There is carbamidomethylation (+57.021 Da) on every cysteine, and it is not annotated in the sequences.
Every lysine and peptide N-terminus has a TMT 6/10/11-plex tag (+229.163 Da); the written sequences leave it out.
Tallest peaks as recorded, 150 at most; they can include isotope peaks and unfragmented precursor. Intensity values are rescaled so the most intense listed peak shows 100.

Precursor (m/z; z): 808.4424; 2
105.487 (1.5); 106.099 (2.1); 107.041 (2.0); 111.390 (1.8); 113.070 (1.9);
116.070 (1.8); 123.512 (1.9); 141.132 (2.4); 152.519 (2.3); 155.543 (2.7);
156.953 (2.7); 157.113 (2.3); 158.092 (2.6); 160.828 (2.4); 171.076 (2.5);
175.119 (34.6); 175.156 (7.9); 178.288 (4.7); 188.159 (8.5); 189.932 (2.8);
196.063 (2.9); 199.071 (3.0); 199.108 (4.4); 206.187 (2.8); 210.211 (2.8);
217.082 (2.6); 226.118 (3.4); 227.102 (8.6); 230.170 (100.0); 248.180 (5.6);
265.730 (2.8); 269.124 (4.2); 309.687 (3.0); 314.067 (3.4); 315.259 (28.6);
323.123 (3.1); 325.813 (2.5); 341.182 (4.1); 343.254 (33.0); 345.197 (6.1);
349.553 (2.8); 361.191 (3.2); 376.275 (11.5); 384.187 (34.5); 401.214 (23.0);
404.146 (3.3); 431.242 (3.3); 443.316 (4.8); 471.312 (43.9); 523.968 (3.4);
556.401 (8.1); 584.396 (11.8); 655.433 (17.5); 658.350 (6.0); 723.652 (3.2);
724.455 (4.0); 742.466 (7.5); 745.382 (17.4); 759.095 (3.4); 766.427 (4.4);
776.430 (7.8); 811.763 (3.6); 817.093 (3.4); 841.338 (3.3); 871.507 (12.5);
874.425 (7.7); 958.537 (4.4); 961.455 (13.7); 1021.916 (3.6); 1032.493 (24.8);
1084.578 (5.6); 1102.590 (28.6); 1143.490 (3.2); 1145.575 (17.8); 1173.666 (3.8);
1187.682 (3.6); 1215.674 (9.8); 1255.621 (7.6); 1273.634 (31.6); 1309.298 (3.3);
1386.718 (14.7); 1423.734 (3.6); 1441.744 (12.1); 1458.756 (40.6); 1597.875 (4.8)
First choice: IQIASESSGIPER
Posterior probability: 99%
Modifications: only the fixed ones; Chemical formula: C66[13C]4H119N18[15N]O24; Theoretical neutral mass: 1614.8780 Da; Error: -4.8 ppm; Matched intensity: 70%; Bonds covered: 10 of 12; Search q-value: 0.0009; From protein: Far upstream element (FUSE) binding protein 3 (Fubp3, Q3TIX6); Protein positions: 111-123; Taxon: Mus musculus; Observed mass: 1614.870 Da
Ions assigned: 158.092 y1-17 | 175.119 y1 | 199.071 internal SE-18 | 199.108 internal PE-28 | 217.082 internal SE | 227.102 internal PE | 230.170 whole tag | 315.259 a1 | 343.254 b1 | 384.187 y3-17 | 401.214 y3 | 443.316 a2 | 471.312 b2 | 556.401 a3 | 584.396 b3 | 655.433 b4 | 658.350 y6 | 724.455 b5-18 | 742.466 b5 | 745.382 y7 | 871.507 b6 | 874.425 y8 | 958.537 b7 | 961.455 y9 | 1032.493 y10 | 1084.578 b9-18 | 1102.590 b9 | 1145.575 y11 | 1187.682 a10 | 1215.674 b10 | 1255.621 y12-18 | 1273.634 y12

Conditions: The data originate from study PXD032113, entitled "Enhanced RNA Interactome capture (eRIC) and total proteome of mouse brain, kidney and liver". Sample species: Mus musculus. The sample: strain: C57BL/6J; genotype: wild type. For digestion, trypsin was used. Instrument for these spectra: Orbitrap Fusion Lumos.